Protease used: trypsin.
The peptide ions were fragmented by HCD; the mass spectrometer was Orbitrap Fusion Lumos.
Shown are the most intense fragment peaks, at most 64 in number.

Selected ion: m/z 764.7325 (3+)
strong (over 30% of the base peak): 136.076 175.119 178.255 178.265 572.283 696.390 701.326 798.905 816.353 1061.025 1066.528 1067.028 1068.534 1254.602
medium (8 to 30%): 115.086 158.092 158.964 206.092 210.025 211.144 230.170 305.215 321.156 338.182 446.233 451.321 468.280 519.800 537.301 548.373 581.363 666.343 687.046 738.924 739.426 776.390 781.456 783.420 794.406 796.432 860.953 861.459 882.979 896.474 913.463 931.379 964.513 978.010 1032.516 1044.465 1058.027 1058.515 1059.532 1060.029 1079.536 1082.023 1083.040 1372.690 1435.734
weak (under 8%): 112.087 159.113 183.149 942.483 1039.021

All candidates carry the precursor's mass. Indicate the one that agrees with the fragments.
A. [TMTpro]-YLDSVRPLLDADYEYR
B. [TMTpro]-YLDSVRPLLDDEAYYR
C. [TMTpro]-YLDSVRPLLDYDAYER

B
Matched b and y ion counts: 15 for A, 20 for B and 13 for C.

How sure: 99%
Marked peaks: imm. Y at 136.076, y13++ at 798.905, y5 at 701.326, y10 at 1254.602, y1 at 175.119, y6 at 816.353, b3 at 696.390, y4 at 572.283, y8 at 1044.465, y2-NH3 at 321.156, b11++ at 796.432, b13++ at 896.474, y7 at 931.379, b4 at 783.420, b6++ at 519.800, y1-NH3 at 158.092, b14++ at 978.010, b10++ isotope at 739.426, tag ion at 305.215, b15++ isotope at 1060.029, b1 at 468.280, PL internal at 211.144, b2 at 581.363, y2 at 338.182, b10++ at 738.924, b12++ at 860.953, b15++ at 1059.532, imm. R-NH3 at 112.087, PL-CO internal at 183.149